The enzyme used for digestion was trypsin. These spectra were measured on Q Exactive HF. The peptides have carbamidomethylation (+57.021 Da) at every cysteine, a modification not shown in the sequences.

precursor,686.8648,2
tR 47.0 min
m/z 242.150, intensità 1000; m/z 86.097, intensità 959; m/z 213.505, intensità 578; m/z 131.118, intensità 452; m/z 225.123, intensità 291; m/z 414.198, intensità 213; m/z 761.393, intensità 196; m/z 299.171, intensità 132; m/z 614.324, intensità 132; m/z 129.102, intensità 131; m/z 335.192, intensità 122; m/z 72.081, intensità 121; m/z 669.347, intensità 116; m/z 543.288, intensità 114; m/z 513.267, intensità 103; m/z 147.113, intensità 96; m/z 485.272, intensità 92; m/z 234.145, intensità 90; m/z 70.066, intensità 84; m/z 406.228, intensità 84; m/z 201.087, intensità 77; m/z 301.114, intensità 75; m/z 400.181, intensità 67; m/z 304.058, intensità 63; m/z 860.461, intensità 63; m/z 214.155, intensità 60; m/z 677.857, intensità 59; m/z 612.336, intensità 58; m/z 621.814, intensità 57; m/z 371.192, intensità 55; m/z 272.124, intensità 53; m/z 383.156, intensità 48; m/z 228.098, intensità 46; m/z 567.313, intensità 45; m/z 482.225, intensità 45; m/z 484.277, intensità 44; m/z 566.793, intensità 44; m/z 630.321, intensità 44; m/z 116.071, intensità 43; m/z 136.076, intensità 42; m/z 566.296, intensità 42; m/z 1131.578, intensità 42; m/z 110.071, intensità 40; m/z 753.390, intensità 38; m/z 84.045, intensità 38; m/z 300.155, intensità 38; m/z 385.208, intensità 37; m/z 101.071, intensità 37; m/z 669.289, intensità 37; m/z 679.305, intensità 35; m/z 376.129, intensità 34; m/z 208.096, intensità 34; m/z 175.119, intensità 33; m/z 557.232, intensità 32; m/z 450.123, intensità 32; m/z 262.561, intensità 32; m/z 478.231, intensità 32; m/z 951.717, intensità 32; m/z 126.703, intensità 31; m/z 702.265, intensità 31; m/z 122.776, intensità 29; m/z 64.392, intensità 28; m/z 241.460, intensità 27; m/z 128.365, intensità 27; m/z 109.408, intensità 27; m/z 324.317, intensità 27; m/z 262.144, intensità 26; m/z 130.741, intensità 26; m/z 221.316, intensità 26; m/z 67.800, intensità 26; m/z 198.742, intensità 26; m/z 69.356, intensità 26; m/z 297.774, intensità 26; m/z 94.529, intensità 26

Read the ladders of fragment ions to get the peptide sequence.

For precursor m/z 686.8648 and charge 2+: neutral mass 1371.715 Da.

y series, read from the C-terminus, beginning at water plus a proton (19.018):
y1 147.113: +128.095 = K
y2 234.145: +87.032 = S
y3 335.192: +101.047 = T
y4 406.228: +71.036 = A
y5 543.288: +137.060 = H
y6 614.324: +71.036 = A
y7 761.393: +147.069 = F
y8 860.461: +99.068 = V
y? 1131.578: +271.117 = a gap (could be D + R, in either order)
Subtract the last y ion from the whole peptide (MH+): 241.14 = a gap (could be L/I + Q, in either order)

The b ladder begins at 1.007 (a proton) and is read from the N-terminus:
b2 242.150: +241.143 = a gap (could be L/I + Q, in either order)
b3 299.171: +57.021 = G
b4 414.198: +115.027 = D
b5 513.267: +99.069 = V
b6 612.336: +99.069 = V

So far the sequence reads [gap 241.143]GDVVFAHATSK, with masses in place of the unread parts.

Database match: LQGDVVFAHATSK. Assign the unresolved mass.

- LQ: calculated 241.143, observed 241.143
Calculated mass 1371.715 Da; observed 1371.715 Da.

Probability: 0.99
Peak assignments:
V immonium 72.081
Q-NH3 immonium 84.045
L/I immonium 86.097
Q immonium 101.071
H immonium 110.071
y(1)-H2O 129.102
y(1) 147.113
a(2) 214.155
b(2)-NH3 225.123
y(2) 234.145
b(2) 242.150
internal GDV 272.124
b(3) 299.171
internal QGD 301.114
y(3) 335.192
internal GDVV 371.192
internal QGDV 400.181
y(4) 406.228
b(4) 414.198
a(5) 485.272
b(5) 513.267
y(5) 543.288
y(11)++ 566.296
y(11)++ isotope 566.793
b(6) 612.336
y(6) 614.324
y(12)-NH3++ 621.814
y(12)++ 630.321
parent-H2O++ 677.857
y(7) 761.393
y(8) 860.461
y(11) 1131.578